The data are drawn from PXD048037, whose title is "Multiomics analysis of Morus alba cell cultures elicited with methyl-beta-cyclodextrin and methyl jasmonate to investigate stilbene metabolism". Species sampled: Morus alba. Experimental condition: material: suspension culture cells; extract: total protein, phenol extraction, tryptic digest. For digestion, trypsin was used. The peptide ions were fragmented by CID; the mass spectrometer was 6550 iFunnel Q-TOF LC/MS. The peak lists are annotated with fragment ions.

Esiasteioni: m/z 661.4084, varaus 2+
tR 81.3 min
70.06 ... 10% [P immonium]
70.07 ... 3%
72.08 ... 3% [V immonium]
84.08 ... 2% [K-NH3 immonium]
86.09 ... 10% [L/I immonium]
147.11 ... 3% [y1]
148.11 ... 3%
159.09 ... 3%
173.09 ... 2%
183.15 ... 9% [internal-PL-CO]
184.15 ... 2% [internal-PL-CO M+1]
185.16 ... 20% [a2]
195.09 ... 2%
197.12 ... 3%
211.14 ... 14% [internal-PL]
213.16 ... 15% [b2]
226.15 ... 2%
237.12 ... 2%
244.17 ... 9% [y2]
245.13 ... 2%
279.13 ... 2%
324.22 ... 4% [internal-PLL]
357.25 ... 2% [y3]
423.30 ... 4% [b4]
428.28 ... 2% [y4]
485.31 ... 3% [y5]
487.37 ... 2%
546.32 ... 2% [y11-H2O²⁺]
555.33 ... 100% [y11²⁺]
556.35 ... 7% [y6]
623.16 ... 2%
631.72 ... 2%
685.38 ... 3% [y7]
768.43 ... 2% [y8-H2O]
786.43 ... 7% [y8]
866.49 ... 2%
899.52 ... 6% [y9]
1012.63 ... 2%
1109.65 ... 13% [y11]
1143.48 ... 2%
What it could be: {"LVPLLTEAGALPK": 0.99}
Modified residues: none
Mass error: +0.4 ppm
Explained intensity: 88%
Bonds covered: 10 of 12
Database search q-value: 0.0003
Protein match: Glutaredoxin (X2C0H0)
Location: 11-23
Precursor neutral mass: 1320.802 Da
Residues the ladder does not order: L1-V2, P3-L4